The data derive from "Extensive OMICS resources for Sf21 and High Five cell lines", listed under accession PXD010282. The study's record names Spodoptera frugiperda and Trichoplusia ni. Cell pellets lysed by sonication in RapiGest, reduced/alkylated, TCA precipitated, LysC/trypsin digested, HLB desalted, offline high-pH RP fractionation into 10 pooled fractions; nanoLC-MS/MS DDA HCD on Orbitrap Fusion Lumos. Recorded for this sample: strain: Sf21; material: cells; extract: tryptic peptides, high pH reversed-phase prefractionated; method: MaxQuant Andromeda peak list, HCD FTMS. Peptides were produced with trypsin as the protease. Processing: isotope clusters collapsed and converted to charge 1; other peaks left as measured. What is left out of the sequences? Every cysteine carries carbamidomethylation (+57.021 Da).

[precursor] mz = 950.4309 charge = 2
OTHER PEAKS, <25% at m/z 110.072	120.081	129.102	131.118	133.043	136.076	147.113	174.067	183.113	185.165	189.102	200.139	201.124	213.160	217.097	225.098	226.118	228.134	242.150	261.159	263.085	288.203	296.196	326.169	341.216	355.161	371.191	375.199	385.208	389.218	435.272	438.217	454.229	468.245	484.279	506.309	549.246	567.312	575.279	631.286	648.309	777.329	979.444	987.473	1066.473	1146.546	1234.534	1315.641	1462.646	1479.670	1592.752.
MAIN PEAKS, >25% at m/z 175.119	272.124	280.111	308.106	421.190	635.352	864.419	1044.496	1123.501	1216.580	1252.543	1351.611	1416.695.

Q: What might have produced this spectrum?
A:
#1 CFLQVEGSDNDEAFLR	99%

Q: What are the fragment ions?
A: 120.08: imm(F), 133.04: a1, 175.12: y1, 200.14: internal QV-CO, 228.13: internal QV, 242.15: internal LQ, 261.16: internal FL, 280.11: a2, 288.20: y2, 308.11: b2, 341.22: internal LQV, 389.22: internal FLQ, 421.19: b3, 435.27: y3, 506.31: y4, 549.25: b4, 631.29: b5-NH3, 635.35: y5, 864.42: y7, 979.44: y8, 1066.47: y9, 1123.50: y10, 1234.53: y11-H2O, 1252.54: y11, 1351.61: y12, 1462.65: y13-NH3, 1479.67: y13, 1592.75: y14

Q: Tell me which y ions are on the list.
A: y1, y2, y3, y4, y5, y7, y8, y9, y10, y11, y12, y13 and y14.

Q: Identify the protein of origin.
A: Transmembrane GTPase Marf (LOC118267178, A0A9R0D1H1, Spodoptera frugiperda), residues 139 to 154; number of other genes with the same peptide: 1.

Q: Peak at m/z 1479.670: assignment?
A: Assignment for m/z 1479.670: y13, i.e. the last 13 residues (QVEGSDNDEAFLR), charge 1+.